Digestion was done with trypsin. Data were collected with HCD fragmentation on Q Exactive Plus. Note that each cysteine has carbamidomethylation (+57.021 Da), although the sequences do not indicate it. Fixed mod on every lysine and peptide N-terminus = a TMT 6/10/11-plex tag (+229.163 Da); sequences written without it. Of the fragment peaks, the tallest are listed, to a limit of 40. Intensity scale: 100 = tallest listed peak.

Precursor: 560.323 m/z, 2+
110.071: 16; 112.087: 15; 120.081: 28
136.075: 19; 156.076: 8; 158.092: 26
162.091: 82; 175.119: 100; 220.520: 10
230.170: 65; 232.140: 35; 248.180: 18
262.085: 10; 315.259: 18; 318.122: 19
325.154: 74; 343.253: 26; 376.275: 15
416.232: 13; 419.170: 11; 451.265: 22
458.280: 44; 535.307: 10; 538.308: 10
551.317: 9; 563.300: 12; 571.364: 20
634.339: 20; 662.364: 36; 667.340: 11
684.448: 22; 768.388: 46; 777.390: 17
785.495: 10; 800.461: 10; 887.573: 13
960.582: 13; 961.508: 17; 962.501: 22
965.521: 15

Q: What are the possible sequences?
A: IDLITCR
Posterior probability: 99%

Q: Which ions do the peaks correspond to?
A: {"y1 +R": 175.119, "y5": 662.364, "y6 +D": 777.390, "b1 +I": 343.253, "b2 +D": 458.280, "b3 +L": 571.364, "b4 +I": 684.448, "b5 +T": 785.495, "y1-NH3": 158.092, "y2-NH3": 318.122, "y3-NH3": 419.170, "a1": 315.259, "prec-H2O 2+": 551.317, "immonium R-NH3": 112.087, "cleaved tag": 230.170}

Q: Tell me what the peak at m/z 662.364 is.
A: Peak at m/z 662.364, assigned y5: the last 5 residues (LITCR), charge 1+.